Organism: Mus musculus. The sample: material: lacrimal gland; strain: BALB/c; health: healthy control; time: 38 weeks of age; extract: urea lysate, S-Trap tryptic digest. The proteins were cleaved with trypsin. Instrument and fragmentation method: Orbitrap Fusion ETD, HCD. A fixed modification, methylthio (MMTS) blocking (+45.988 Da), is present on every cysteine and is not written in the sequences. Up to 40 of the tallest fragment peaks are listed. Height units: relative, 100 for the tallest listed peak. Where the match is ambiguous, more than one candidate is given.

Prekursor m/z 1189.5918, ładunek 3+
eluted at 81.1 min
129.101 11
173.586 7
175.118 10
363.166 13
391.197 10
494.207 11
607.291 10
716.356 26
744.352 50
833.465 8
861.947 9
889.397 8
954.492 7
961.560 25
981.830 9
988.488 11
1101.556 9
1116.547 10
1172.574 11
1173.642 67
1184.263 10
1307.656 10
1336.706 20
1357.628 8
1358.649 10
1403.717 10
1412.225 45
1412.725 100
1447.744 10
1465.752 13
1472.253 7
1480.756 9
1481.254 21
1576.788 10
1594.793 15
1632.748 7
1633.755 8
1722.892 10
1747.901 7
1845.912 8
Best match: FSQMLHPIFEEASDVIKEEYPDKNQVVFAR
Confidence: near certain
Molecular formula: C162H244N40O49S
Error: -0.4 ppm
Backbone bonds with an ion: 15 of 29
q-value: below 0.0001
Precursor neutral mass: 3565.754 Da
Order taken from the database: F1-Q3, P7-I8, E10-D14, V15-I16, P21-D22, N24-A29
Peak annotations:
- y1+, 175.12
- b3+, 363.17
- b4+, 494.21
- b5+, 607.29
- a6+, 716.36
- b6+, 744.35
- y7+, 833.47
- y14++, 861.95
- b8+, 954.49
- y8+, 961.56
- b9+, 1101.56
- y10+, 1173.64
- y11+, 1336.71
- b23-H2O++, 1358.65
- y24-NH3++, 1403.72
- y24++, 1412.23
- y24++ isotope, 1412.73
- y12-H2O+, 1447.74
- y12+, 1465.75
- y25-NH3++, 1472.25
- y25++, 1480.76
- y25++ isotope, 1481.25
- y13-H2O+, 1576.79
- y13+, 1594.79
- b14+, 1632.75
- b14+ isotope, 1633.76
- y14+, 1722.89